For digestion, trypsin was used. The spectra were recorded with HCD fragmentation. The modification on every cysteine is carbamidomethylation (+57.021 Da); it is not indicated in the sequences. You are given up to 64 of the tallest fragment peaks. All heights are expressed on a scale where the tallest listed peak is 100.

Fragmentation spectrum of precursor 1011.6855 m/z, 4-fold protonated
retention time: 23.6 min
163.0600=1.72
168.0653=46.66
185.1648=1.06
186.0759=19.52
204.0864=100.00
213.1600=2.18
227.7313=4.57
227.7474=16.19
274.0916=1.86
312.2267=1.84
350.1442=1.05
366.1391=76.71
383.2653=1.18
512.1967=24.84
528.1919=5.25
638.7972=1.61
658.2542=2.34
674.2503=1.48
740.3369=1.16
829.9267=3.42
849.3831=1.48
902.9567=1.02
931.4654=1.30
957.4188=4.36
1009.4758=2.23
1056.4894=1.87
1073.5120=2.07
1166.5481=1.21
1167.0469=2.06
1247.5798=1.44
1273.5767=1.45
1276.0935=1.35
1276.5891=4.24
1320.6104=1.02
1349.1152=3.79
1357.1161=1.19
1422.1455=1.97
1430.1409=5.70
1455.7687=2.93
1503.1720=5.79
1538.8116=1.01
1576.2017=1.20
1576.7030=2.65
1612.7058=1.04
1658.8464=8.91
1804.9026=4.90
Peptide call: VLVAPPSEEANTTK plus an N-glycan near 2588 Da; its composition is open, 0.90
Measured neutral mass: 4042.713 Da
Identified fragments: y(10) (1073.5120), b(2) +VL (213.1600), b(3) +V (312.2267), b(4) +A (383.2653), y(10)-NH3 (1056.4894), a(2) (185.1648), oxonium HexNAc-2H2O (168.0653), oxonium HexNAc-H2O (186.0759), oxonium HexNAc (204.0864), oxonium HexHexNAc (366.1391), oxonium HexHexNAcFuc (512.1967), oxonium Hex2HexNAc (528.1919), Y1²⁺ (829.9267), Y1+Fuc²⁺ (902.9567), Y2²⁺ (931.4654), Y0 (1455.7687), Y1 (1658.8464), Y1+Fuc (1804.9026)